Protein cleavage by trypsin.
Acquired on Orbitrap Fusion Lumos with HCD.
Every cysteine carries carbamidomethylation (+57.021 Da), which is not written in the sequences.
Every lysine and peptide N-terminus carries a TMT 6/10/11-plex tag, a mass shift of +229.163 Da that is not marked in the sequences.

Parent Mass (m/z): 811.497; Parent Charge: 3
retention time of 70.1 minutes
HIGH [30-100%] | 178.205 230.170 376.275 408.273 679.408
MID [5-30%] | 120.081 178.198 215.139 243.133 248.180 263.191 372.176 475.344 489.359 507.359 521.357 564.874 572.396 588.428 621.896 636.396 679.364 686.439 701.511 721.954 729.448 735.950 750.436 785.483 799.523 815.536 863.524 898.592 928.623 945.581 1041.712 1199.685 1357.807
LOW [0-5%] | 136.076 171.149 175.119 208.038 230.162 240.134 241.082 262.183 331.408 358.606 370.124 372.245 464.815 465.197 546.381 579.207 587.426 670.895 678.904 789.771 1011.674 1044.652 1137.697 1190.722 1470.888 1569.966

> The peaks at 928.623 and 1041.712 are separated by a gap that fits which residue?
The interval measures 113.089 and matches leucine or isoleucine (L/I), residue mass 113.084.

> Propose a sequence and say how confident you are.
KLDILSNDLVINM[Oxidation]LK
Confidence in the match: 0.99

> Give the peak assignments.
679.41  b8^2+
376.28  y1
230.17  whole tag
408.27  b3^2+
735.95  b9^2+
686.44  y4-CH4SO
799.52  y5-CH4SO
521.36  b5^2+
489.36  y2
815.54  b3
1357.81  b8
785.48  b10^2+
863.52  y5
750.44  y4
572.40  y3-CH4SO
621.90  b7^2+
928.62  b4
1041.71  b5
898.59  y6-CH4SO
636.40  y3
564.87  b6^2+
1470.89  b9
464.82  b4^2+
670.90  b8-NH3^2+
587.43  b1
1569.97  b10
1011.67  y7-CH4SO

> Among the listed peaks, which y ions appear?
y1, y2, y3, y4 and y5.

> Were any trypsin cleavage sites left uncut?
1: after K1.

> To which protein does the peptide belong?
Fructose-1,6-bisphosphatase 1 (Fbp1, Q9QXD6), residues 73 to 87 (shared; other genes: 1).

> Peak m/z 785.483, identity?
Identity of m/z 785.483: b10^2+ - the first 10 residues (KLDILSNDLV), charge 2+.